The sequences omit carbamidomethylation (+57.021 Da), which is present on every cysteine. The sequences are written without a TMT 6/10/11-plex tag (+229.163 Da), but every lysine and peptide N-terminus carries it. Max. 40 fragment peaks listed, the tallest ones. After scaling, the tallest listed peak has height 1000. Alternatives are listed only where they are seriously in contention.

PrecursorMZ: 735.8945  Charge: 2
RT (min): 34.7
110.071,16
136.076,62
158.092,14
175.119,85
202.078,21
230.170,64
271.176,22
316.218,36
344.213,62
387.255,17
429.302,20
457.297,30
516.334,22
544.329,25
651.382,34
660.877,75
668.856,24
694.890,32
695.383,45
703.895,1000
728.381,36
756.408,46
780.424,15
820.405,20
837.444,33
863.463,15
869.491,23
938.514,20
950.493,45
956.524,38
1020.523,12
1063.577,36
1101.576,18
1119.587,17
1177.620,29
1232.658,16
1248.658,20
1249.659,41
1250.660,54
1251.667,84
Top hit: NLSM(ox)ELSYLR (confidence 99%)
Calculated monoisotopic mass: 1469.7751 Da; Precursor error: -0.4 ppm; Bond coverage: 7 of 9; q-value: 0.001; Residues the ladder does not order: L6-S7, Y8-L9
Assigned peaks: 136.076 Y immonium; 158.092 y1-NH3; 175.119 y1; 230.170 whole tag; 271.176 y2-NH3; 316.218 a1; 344.213 b1; 429.302 a2; 457.297 b2; 516.334 a3; 544.329 b3; 651.382 y5; 703.895 parent-CH4SO(2+); 756.408 b5-CH4SO; 780.424 y6; 820.405 b5; 863.463 y7-CH4SO; 869.491 b6-CH4SO; 950.493 y8-CH4SO; 956.524 b7-CH4SO; 1020.523 b7; 1063.577 y9-CH4SO; 1119.587 b8-CH4SO

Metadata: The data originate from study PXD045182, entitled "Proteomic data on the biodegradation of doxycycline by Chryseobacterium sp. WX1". Material from Chryseobacterium sp. P567 was analysed. The sample: strain: WX1; material: cells; time: 24 h; medium: doxycycline degradation medium. Digestion was done with trypsin. Fragmentation by HCD; spectra measured on Orbitrap Exploris 480.